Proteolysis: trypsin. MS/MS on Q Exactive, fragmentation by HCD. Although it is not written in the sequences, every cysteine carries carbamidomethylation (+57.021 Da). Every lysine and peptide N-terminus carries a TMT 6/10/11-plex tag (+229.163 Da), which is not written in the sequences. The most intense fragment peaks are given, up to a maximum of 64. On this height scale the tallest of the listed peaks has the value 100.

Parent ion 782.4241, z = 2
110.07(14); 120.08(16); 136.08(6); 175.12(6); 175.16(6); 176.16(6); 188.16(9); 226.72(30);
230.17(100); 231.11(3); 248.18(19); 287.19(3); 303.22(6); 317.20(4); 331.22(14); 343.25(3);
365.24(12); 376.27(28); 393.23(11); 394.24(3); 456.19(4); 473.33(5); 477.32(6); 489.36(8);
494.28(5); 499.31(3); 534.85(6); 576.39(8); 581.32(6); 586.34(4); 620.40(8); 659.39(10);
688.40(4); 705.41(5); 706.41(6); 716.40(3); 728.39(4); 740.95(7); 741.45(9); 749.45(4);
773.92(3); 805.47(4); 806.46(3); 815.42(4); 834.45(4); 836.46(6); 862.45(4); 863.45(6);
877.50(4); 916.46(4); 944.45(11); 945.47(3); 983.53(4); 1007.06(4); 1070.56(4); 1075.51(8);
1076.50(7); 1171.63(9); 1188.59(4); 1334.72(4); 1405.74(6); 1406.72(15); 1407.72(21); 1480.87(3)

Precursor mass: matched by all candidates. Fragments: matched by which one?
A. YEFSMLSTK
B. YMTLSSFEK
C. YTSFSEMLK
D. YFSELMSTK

It is C, YTSFSEMLK.

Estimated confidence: 0.99
Annotated peaks: 120.08 [immonium F], 136.08 [immonium Y], 230.17 [intact tag], 365.24 [a1], 376.27 [y1], 393.23 [b1], 489.36 [y2], 494.28 [b2], 581.32 [b3], 586.34 [y8(2+)], 620.40 [y3], 728.39 [b4], 749.45 [y4], 773.92 [prec-NH3(2+)], 815.42 [b5], 836.46 [y5], 916.46 [a6], 944.45 [b6], 983.53 [y6], 1070.56 [y7], 1075.51 [b7], 1076.50 [b7 M+1], 1171.63 [y8], 1188.59 [b8]